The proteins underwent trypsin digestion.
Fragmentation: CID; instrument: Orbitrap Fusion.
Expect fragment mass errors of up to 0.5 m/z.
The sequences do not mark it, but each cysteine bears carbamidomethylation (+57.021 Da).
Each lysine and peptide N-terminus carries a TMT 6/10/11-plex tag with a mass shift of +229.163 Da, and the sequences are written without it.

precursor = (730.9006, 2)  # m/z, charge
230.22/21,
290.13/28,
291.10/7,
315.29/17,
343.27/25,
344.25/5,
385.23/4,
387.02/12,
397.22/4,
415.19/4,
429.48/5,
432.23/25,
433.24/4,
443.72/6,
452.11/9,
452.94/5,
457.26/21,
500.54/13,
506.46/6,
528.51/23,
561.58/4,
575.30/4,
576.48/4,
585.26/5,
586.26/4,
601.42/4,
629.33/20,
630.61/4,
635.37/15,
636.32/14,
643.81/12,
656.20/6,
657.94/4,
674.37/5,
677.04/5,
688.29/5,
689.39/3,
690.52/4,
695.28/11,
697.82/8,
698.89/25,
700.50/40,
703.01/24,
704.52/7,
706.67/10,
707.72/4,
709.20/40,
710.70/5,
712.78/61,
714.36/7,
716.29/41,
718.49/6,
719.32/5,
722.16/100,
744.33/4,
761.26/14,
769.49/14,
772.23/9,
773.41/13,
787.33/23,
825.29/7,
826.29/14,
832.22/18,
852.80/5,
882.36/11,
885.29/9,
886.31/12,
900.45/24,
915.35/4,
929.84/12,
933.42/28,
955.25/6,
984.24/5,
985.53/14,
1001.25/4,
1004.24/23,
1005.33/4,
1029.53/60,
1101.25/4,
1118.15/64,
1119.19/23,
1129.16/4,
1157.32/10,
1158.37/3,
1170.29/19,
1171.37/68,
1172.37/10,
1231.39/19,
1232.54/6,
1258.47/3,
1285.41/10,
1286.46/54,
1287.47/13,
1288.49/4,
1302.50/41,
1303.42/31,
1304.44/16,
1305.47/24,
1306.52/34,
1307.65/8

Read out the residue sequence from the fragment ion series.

Converting the precursor at m/z 730.9006 (2+) to neutral mass gives 1459.787 Da.

From the C-terminus, the y series, with water plus one proton (19.018) as its origin:
y? 432.23: +413.21 = a gap, not read here
y? 674.37: +242.14 = tentatively E + L/I, or N + Q, order unknown
y? 761.26: +86.89 = S
y? 832.22: +70.96 = A
y? 933.42: +101.20 = T
y? 1004.24: +70.82 = A
y? 1118.15: +113.91 = N
Gap from the last y ion to MH+: 342.64 = L/I with the terminal +229.16

b series read N-terminus first; origin at a proton (1.007):
b1 343.27: +342.26 = L/I with the terminal +229.16
b2 457.26: +113.99 = N
b3 528.51: +71.25 = A
b4 629.33: +100.82 = T
b5 700.50: +71.17 = A
b6 787.33: +86.83 = S
b7 900.45: +113.12 = L/I
b8 1029.53: +129.08 = E
b10 1286.46: +256.93 = tentatively A + W, or C(+57.02) + P, or E + Q, or R + T, order unknown
From: last b ion; to: whole peptide (MH+ - H2O); difference: 156.32 = R

That gives LNATASLE[gap 256.93]R; these steps do not settle the rest. I and L are not distinguished.

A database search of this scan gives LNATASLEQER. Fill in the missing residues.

256.93: QE, 257.101 by calculation
Whole peptide: calculated 1459.783 Da, measured 1459.787.

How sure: 0.99
Annotated peaks:
mz,ion
315.29,a_1
343.27,b_1
415.19,y_3-NH3
432.23,y_3
433.24,y_3 M+1
457.26,b_2
528.51,b_3
601.42,a_4
629.33,b_4
656.20,y_5-H2O
674.37,y_5
700.50,b_5
722.16,precursor-H2O²⁺
744.33,y_6-NH3
761.26,y_6
769.49,b_6-H2O
787.33,b_6
832.22,y_7
882.36,b_7-H2O
900.45,b_7
915.35,y_8-H2O
933.42,y_8
1004.24,y_9
1005.33,y_9 M+1
1029.53,b_8
1118.15,y_10
1119.19,y_10 M+1
1286.46,b_10
1287.47,b_10 M+1